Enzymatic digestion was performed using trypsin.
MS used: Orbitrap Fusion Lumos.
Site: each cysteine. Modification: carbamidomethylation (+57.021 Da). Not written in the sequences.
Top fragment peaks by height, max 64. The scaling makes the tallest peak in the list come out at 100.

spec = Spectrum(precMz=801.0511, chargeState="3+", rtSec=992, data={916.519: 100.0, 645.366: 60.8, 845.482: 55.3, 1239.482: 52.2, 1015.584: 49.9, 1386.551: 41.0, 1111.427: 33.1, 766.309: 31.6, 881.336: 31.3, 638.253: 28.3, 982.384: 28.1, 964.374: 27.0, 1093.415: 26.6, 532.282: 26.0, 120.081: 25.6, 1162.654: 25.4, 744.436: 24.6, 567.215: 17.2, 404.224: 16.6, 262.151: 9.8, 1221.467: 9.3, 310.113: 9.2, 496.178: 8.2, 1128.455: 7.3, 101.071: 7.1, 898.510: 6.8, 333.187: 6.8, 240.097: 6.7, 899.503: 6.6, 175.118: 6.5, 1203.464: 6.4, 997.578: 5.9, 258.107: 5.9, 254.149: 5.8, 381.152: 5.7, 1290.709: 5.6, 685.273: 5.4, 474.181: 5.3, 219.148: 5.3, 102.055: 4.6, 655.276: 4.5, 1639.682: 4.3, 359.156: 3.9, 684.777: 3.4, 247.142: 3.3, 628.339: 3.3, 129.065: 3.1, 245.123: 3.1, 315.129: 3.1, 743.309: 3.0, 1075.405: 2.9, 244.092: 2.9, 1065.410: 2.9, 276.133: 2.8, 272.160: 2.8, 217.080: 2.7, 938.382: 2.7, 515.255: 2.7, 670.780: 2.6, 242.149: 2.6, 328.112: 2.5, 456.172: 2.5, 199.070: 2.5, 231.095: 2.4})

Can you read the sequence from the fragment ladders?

The precursor has m/z 801.0511 and charge 3+, which gives a neutral mass of 2400.131 Da.

y ions read from the C-terminal end; the starting point is water plus a proton (19.018):
y1 175.118: +156.100 = R
y2 262.151: +87.033 = S
y3 333.187: +71.036 = A
y4 404.224: +71.037 = A
y5 532.282: +128.058 = Q
y6 645.366: +113.084 = L/I
y7 744.436: +99.070 = V
y8 845.482: +101.046 = T
y9 916.519: +71.037 = A
y10 1015.584: +99.065 = V
y11 1162.654: +147.070 = F
y12 1290.709: +128.055 = Q
From the last y ion to the intact peptide (MH+): 1110.43 = a gap that this step does not resolve

b series, N-terminal residue first, counted from a proton (1.007):
b? 310.113: +309.106 = a gap that this step does not resolve
b? 381.152: +71.039 = A
b? 496.178: +115.026 = D
b? 567.215: +71.037 = A
b? 638.253: +71.038 = A
b? 766.309: +128.056 = Q
b? 881.336: +115.027 = D
b? 982.384: +101.048 = T
b? 1111.427: +129.043 = E
b? 1239.482: +128.055 = Q
b? 1386.551: +147.069 = F

These steps get as far as <gap 309.106>ADAAQDTEQFVATVLQAASR, leaving the gaps open. L stands for leucine or isoleucine, which have the same mass.

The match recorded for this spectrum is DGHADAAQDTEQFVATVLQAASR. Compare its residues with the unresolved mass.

309.106: DGH, 309.107 by calculation
Calculated mass 2400.131 Da; observed 2400.131 Da.

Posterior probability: 99%
Identified fragments: 101.071 immonium Q, 102.055 immonium E, 120.081 immonium F, 175.118 y1, 199.070 internal-DT-H2O, 217.080 internal-DT, 219.148 internal-FV-CO, 231.095 internal-TE, 240.097 internal-EQ-H2O, 242.149 internal-LQ, 244.092 internal-QD, 245.123 y2-NH3, 247.142 internal-FV, 254.149 internal-VAT-H2O, 258.107 internal-EQ, 262.151 y2, 272.160 internal-VAT, 276.133 internal-QF, 310.113 b3, 315.129 internal-AQD, 333.187 y3, 359.156 internal-TEQ, 381.152 b4, 404.224 y4, 474.181 internal-QDTE, 496.178 b5, 515.255 y5-NH3, 532.282 y5, 567.215 b6, 628.339 y6-NH3, 638.253 b7, 645.366 y6, 684.777 b13-H2O 2+, 685.273 b13-NH3 2+, 743.309 b14 2+, 744.436 y7, 766.309 b8, 845.482 y8, 881.336 b9, 898.510 y9-H2O, 916.519 y9, 964.374 b10-H2O, 982.384 b10, 997.578 y10-H2O, 1015.584 y10, 1093.415 b11-H2O, 1111.427 b11, 1162.654 y11, 1221.467 b12-H2O, 1239.482 b12, 1290.709 y12, 1386.551 b13, 1639.682 b16-H2O